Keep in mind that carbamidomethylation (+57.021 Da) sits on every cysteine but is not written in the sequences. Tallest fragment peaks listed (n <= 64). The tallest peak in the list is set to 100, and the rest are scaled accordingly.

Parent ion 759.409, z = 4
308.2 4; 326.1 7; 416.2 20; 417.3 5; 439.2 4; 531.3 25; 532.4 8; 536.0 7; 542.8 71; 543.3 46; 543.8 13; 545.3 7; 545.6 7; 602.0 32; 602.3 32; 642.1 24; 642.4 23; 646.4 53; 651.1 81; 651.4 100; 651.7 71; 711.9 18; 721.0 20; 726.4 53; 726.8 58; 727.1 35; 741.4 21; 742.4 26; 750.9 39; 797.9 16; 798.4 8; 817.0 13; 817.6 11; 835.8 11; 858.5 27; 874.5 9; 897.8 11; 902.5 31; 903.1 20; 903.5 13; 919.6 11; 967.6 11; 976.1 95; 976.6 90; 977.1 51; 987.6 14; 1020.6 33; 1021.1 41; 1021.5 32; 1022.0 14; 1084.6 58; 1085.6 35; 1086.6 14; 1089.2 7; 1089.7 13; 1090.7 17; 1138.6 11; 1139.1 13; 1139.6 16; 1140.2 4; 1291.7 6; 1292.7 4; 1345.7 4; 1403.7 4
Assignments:
ion	m/z
y4	416.2
y5 +D	531.3
y6 +D	646.4
y8 +VI	858.5
y9 +E	987.6
y10 +P	1084.6
y10++	542.8
y12 +NF	1345.7
y24++	1291.7
b14++	711.9
b16++ +PI	817.0
b16+++	545.3
b18++ +GN	902.5
b18+++	602.3
b19++ +F	976.1
b19+++	651.4
b21++ +PE	1089.2
b21+++	726.8
b22++ +V	1138.6
b24+++ +ID	835.8
b26+++ +DA	897.8
y7-H2O	741.4
b12-H2O	1139.6
y7-NH3 or y21-H2O+++	742.4
y4 isotope	417.3
y5 isotope	532.4
y10 isotope	1085.6
Peptide matches:
1) PSATPLLLGVHAHQPIGNFPEVIDDAVAR	0.99
Modifications: none
Chemical formula: C137H216N38O40
Explained intensity: 47%
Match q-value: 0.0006
Source protein: Glycosyl hydrolase (BAE27_08800, A0A1E7YM32)
Organism: Acidithiobacillus caldus

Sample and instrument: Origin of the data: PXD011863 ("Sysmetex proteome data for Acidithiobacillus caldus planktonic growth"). In terms of species, the sample is from Acidithiobacillus caldus. The enzyme used for digestion was trypsin. The peptides were measured on LTQ Orbitrap Elite. Low-resolution MS/MS; allow 0.5 m/z on fragment masses.